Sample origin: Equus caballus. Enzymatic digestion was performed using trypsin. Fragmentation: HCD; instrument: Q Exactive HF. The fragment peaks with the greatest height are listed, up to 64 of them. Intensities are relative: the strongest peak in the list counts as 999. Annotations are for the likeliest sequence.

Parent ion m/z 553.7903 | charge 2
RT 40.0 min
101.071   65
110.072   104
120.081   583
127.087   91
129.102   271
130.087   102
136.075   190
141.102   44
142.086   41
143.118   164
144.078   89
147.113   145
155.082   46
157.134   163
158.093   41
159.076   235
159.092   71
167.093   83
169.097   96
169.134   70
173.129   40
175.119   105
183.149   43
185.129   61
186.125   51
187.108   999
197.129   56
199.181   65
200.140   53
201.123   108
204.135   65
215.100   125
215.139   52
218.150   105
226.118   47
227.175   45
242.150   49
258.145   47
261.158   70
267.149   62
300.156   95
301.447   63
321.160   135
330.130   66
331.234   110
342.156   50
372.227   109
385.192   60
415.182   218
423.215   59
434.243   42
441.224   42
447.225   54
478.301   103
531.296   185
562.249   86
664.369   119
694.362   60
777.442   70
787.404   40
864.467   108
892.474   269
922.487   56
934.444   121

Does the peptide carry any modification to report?
Yes, this peptide carries carbamidomethylation on E5.

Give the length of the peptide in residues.
Residue count: 9.

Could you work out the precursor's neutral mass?
M = (m/z − 1.00728) × 2 = 1105.566 Da.

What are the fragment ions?
147.11 = y1 +K | 218.15 = y2 +A | 331.23 = y3 +L | 478.30 = y4 +F | 664.37 = y5 +E(+57.02) | 777.44 = y6 +L | 892.47 = y7 +D | 215.10 = b2 +DV | 330.13 = b3 +D | 129.10 = y1-H2O | 130.09 = y1-NH3 | 200.14 = y2-H2O | 201.12 = y2-NH3 | 187.11 = a2 | 157.13 = internal LA-CO | 185.13 = internal LA | 261.16 = internal FL | 300.16 = internal LE(+57.02) | 415.18 = internal DLE(+57.02) | 447.23 = internal LE(+57.02)F | 562.25 = internal DLE(+57.02)F | 120.08 = imm(F)

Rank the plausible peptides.
DVDLE(+57.02)FLAK
Confidence: 90%

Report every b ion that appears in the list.
b2 and b3.

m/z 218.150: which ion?
Peak m/z 218.150 -> y2: the last 2 residues (AK), charge 1+.

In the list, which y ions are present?
y1, y2, y3, y4, y5, y6 and y7.